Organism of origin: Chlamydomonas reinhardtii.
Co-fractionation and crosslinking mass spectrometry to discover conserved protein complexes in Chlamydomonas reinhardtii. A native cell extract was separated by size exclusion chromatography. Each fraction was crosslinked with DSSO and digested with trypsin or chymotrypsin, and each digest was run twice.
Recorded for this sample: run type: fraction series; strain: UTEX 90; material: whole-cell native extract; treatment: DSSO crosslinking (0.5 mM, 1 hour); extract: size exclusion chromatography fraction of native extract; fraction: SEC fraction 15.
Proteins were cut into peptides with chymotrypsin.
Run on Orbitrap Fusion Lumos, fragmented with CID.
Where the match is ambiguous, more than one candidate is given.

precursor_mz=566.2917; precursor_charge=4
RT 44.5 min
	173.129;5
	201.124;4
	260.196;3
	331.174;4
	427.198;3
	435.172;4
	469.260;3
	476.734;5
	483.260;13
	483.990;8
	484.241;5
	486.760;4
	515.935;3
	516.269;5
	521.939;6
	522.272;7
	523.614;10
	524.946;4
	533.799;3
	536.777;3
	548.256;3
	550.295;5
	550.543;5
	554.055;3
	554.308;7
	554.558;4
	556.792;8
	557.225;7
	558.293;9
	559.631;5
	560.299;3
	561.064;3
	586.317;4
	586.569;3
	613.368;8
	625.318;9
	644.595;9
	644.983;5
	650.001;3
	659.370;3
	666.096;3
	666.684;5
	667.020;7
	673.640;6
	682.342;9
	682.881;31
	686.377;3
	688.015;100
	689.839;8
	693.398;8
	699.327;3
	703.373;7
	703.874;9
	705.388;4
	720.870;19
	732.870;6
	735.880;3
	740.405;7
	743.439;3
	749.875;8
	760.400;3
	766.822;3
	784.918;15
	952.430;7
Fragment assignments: {"625.32": "y9++", "689.84": "y10++ +E", "650.00": "y15+++", "688.02": "y16+++ +N", "201.12": "b2 +TV", "173.13": "a2", "550.30": "p-CH4SO++++", "550.54": "p-CH4SO++++ isotope"}
Proposed peptide: TVNNVKDLELLM[Oxidation]M[Oxidation]HNRRF (prob. 60%); else another sequence or form (prob. 40%)
Precursor neutral mass: 2261.138 Da